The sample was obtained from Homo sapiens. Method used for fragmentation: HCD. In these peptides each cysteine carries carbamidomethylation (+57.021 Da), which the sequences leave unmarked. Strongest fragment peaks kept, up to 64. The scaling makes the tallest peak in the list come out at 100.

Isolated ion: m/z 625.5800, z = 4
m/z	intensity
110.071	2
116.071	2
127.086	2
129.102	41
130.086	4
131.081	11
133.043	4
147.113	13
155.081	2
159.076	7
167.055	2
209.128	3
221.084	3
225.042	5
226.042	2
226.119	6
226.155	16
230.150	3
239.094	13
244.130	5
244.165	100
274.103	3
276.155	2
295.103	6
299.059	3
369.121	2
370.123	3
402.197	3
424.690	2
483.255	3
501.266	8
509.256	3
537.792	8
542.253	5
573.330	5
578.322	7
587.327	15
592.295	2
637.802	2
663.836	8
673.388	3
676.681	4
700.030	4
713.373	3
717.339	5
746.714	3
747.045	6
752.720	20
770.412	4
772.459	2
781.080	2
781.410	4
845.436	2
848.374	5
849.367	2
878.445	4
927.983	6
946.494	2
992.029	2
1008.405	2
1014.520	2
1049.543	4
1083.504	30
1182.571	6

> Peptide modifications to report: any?
The answer is no.

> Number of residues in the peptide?
Peptide length = 23 residues.

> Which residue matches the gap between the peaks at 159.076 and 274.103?
The difference is 115.027, which corresponds to aspartate (D), residue mass 115.027.

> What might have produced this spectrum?
- SADKVTDKTKVPSRSPENSLDPK	0.99

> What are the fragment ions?
147.113 y1, 244.165 y2, 663.836 y12^2, 713.373 y13^2, 781.080 y21^3, 159.076 b2, 274.103 b3, 402.197 b4, 501.266 b5, 717.339 b7, 845.436 b8, 537.792 b10^2, 587.327 b11^2, 1014.520 b19^2, 676.681 b19^3, 752.720 b21^3, 129.102 y1-18, 130.086 y1-17, 226.155 y2-18, 483.255 b5-18, 578.322 b11-18^2, 131.081 a2, 230.150 internal KT, 244.130 internal DK, 781.410 y21^3 13C

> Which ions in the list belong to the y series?
y1, y2, y12, y13 and y21.

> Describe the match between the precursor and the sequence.
Since the calculated m/z is 625.5817, the error works out to -2.7 ppm.

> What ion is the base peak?
That peak, m/z 244.165, is y2: the last 2 residues (PK), charge 1+.

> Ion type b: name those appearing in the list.
b2, b3, b4, b5, b7, b8, b10, b11, b19 and b21.